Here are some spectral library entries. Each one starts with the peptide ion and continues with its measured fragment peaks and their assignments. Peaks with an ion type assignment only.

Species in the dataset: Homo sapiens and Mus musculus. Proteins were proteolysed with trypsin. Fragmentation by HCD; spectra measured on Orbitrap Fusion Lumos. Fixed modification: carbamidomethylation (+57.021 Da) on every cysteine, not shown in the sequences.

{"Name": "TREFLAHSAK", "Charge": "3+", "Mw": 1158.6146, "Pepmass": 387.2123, "masses": [147.11, 181.11, 197.10, 207.09, 209.10, 212.62, 218.15, 221.62, 225.10, 241.13, 257.14, 258.16, 278.13, 296.14, 305.18, 359.20, 367.17, 370.17, 424.23, 428.23, 442.24, 462.74, 471.74, 495.27, 498.26, 506.27, 507.27, 513.28, 534.27, 619.36, 626.36, 647.35, 690.39, 718.39], "heights": [32, 4, 3, 4, 18, 4, 9, 27, 25, 12, 11, 8, 9, 23, 47, 13, 6, 5, 13, 14, 36, 18, 14, 7, 4, 33, 10, 39, 100, 26, 7, 49, 25, 73], "assignment": ["y1", "AH-CO internal", "HS-CO internal", "HS-H2O internal", "AH internal", "y4-H2O++", "y2", "y4++", "HS internal", "b2-NH3", "y5++", "b2", "AHS-H2O internal", "AHS internal", "y3", "a3", "AHSA internal", "b3-NH3", "y4-H2O", "b7++", "y4", "b8-H2O++", "b8++", "y5-H2O", "b9-H2O++", "a4", "b9++", "y5", "b4", "a5", "y6", "b5", "a6", "b6"]}
Posterior probability: 99%

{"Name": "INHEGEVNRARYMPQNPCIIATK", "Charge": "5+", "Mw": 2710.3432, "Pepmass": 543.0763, "masses": [147.11, 200.14, 228.13, 248.16, 319.20, 401.73, 432.28, 545.37, 556.61, 599.29, 637.31, 705.40, 802.45, 898.44, 955.46], "heights": [32, 12, 16, 28, 37, 88, 60, 48, 13, 44, 100, 30, 27, 27, 26], "assignment": ["y1", "a2", "b2", "y2", "y3", "y7++", "y4", "y5", "b14+++", "b15+++", "b16+++", "y6", "y7", "b15++", "b16++"]}
Posterior probability: 98%

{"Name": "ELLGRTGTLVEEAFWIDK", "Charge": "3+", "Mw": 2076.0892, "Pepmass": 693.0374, "masses": [147.11, 159.09, 201.12, 215.14, 225.12, 229.12, 241.08, 243.13, 259.09, 262.14, 330.13, 334.16, 358.16, 375.22, 405.19, 405.73, 462.27, 561.30, 708.37, 779.41, 810.45, 828.46, 861.45, 890.44, 908.45, 913.55, 917.99, 918.49, 923.53, 941.54, 1012.62, 1019.48, 1022.60, 1037.49, 1040.61, 1136.56, 1151.64, 1152.64, 1169.65], "heights": [17, 24, 14, 60, 6, 14, 7, 20, 8, 39, 6, 6, 6, 31, 6, 8, 8, 42, 42, 45, 50, 28, 23, 8, 55, 12, 44, 65, 82, 62, 7, 19, 27, 100, 25, 27, 9, 9, 7], "assignment": ["y1", "immonium W", "VE-CO internal", "a2", "b2-H2O", "VE internal", "EE-H2O internal", "b2", "EE internal", "y2", "EEA internal", "FW internal", "VEE internal", "y3", "AFW internal", "b8-H2O++", "b9-H2O++", "y4", "y5", "y6", "b8-H2O", "b8", "y15++", "y7-H2O", "y7", "a9", "y16++", "y16++ iso1", "b9-H2O", "b9", "a10", "y8-H2O", "b10-H2O", "y8", "b10", "y9", "b11-H2O", "b11-H2O iso1", "b11"]}
Posterior probability: 99%